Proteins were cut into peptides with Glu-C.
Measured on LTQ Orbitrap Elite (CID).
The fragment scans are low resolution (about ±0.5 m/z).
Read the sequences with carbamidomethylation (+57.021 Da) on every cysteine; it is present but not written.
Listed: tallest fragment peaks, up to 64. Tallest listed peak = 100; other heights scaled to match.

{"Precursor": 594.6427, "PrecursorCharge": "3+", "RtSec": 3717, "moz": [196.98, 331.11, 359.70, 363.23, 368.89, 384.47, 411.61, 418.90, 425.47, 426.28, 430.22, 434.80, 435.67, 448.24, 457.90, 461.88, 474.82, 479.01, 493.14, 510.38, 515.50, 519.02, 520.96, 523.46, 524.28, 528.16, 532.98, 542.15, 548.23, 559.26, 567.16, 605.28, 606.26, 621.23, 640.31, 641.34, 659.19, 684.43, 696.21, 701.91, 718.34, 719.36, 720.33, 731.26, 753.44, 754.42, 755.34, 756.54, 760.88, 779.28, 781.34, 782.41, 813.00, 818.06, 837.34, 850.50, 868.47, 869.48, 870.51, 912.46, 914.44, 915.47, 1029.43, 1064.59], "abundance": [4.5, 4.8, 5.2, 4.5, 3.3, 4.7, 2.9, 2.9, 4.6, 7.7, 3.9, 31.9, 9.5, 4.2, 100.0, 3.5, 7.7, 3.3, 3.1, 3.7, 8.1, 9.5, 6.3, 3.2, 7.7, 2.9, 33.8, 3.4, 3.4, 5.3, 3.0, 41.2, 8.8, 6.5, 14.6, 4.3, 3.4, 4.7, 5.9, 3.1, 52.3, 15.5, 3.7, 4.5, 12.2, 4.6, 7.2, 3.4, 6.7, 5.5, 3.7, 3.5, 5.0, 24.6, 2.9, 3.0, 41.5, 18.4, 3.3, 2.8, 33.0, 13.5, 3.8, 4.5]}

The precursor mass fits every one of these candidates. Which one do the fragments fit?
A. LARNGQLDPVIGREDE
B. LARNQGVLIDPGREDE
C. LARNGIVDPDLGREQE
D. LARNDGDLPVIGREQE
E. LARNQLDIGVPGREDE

LARNGQLDPVIGREDE, candidate A.

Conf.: confident, 99%
Peak identities: 548.23 is y4+; 605.28 is y5+; 718.34 is y6+; 359.70 is y6++; 914.44 is y8+; 457.90 is y8++; 1029.43 is y9+; 515.50 is y9++; 640.31 is b6+; 753.44 is b7+; 868.47 is b8+; 434.80 is b8++; 1064.59 is b10+; 532.98 is b10++; 818.06 is b15++; 850.50 is b8-H2O+; 606.26 is y5+ isotope; 641.34 is b6+ isotope; 719.36 is y6+ isotope; 754.42 is b7+ isotope; 869.48 is b8+ isotope; 915.47 is y8+ isotope